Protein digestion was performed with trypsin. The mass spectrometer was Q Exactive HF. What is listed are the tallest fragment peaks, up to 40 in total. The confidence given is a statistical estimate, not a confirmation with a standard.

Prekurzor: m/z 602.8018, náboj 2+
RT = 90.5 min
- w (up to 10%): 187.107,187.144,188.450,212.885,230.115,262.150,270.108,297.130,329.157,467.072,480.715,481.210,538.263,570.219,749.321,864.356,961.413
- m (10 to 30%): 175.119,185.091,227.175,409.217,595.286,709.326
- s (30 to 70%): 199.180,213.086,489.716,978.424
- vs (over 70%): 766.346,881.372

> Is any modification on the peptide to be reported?
No reportable modification.

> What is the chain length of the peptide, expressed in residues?
Number of residues: 11.

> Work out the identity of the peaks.
175.119: y1 +R
262.150: y2 +S
409.217: y3 +F
538.263: y4 +E
595.286: y5 +G
709.326: y6 +N
766.346: y7 +G
881.372: y8 +D
978.424: y9 +P
489.716: y9²⁺
227.175: b2 +LL
749.321: y7-NH3
480.715: y9-H2O²⁺
199.180: a2
185.091: PD-CO internal
213.086: PD internal
270.108: PDG internal

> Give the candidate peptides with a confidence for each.
#1 LLPDGNGEFSR [secure]

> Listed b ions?
b2.